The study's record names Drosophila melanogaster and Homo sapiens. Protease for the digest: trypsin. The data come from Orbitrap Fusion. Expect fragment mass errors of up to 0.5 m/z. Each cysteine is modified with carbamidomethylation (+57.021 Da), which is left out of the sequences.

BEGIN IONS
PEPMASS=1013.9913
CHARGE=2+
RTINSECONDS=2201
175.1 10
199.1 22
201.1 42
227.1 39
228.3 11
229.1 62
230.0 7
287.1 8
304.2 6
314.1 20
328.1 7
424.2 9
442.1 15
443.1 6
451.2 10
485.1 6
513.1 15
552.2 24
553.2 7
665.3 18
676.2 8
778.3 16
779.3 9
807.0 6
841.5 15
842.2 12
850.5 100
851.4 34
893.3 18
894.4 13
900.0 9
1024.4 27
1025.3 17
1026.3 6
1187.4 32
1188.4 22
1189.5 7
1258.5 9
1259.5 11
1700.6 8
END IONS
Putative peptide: DLVPESQAYMDLLTFER (prob. 99%)
Precursor mass error: -1.8 ppm; Matched intensity: 69%; Source protein: Brahma-associated protein of 60 kDa (Bap60, Q9VYG2); Location: 141-157; Precursor neutral mass: 2025.968 Da; Order not fixed by the main ion series: D1-L2, P4-Q7
Interpreted peaks: 175.1 [y1+], 304.2 [y2+], 451.2 [y3+], 552.2 [y4+], 665.3 [y5+], 778.3 [y6+], 893.3 [y7+], 1024.4 [y8+], 513.1 [y8++], 1187.4 [y9+], 1258.5 [y10+], 850.5 [y14++], 900.0 [y15++], 229.1 [b2+], 328.1 [b3+], 287.1 [y2-NH3+], 841.5 [y14-H2O++], 201.1 [a2+], 553.2 [y4+ iso1], 779.3 [y6+ iso1], 894.4 [y7+ iso1], 1025.3 [y8+ iso1], 1188.4 [y9+ iso1]